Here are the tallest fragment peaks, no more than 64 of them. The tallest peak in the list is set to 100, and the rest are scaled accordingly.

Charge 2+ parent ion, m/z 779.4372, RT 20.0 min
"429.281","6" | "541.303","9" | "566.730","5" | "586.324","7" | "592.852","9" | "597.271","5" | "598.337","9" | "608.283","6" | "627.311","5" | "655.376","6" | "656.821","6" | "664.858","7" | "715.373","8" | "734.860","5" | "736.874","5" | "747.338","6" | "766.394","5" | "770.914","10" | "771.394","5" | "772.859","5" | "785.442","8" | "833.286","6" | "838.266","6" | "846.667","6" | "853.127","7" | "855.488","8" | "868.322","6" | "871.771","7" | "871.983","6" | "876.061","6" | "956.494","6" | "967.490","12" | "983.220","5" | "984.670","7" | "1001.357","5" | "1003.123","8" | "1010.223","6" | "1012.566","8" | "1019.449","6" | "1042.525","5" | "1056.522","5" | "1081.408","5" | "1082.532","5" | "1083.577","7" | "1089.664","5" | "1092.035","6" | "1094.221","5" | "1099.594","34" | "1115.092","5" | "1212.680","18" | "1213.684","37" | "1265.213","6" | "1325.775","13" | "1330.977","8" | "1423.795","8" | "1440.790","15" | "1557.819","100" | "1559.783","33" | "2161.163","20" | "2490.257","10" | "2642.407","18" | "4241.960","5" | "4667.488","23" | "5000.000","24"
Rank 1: LTELEKALNSIIDV (85%) / anything else (15%)
PTMs: none
Calculated monoisotopic mass: 1556.8661 Da
Matched intensity: 17%
Cleavages seen: 6 of 13
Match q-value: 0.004
Source protein: Protein S100-A8 (S100A8, P05109)
Location: 2-15
Neutral mass: 1556.860 Da
Termini: one end was not made by the enzyme
Labelled peaks:
541.303,b10-H2O^2
598.337,b11-NH3^2
785.442,b7
1012.566,b9
1099.594,b10
1212.680,b11
1325.775,b12
1440.790,b13

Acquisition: The sample was prepared from Homo sapiens. The protease used was trypsin. Mass spectrometer: timsTOF Pro. Fragmentation method: CID.